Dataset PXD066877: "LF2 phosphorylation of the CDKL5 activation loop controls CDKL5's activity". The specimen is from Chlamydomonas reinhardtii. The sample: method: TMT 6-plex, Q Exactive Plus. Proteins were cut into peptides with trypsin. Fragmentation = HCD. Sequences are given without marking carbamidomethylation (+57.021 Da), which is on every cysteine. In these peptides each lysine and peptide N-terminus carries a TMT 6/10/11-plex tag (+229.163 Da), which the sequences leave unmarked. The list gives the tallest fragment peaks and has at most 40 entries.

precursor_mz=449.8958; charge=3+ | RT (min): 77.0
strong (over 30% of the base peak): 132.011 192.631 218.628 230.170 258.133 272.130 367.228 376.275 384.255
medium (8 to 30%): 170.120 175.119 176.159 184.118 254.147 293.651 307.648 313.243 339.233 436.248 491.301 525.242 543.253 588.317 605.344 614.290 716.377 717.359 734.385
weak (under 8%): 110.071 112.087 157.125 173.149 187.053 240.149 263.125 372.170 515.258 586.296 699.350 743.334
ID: H[+15.9949]CAENDK 75%; or something else 25%
Neutral mass: 1346.666 Da
Fragment annotation: y1 +K = 376.275; y2 +D = 491.301; y3 +N = 605.344; y4 +E = 734.385; b2 +H[+15.9949]C = 543.253; b2^2+ = 272.130; b3 +A = 614.290; b3^2+ = 307.648; b4 +E = 743.334; b4^2+ = 372.170; y3-NH3 = 588.317; y4-H2O = 716.377; y4-NH3 = 717.359; b2-H2O = 525.242; b2-H2O^2+ = 263.125; a2 = 515.258; a3 = 586.296; Imm-H = 110.071; whole tag = 230.170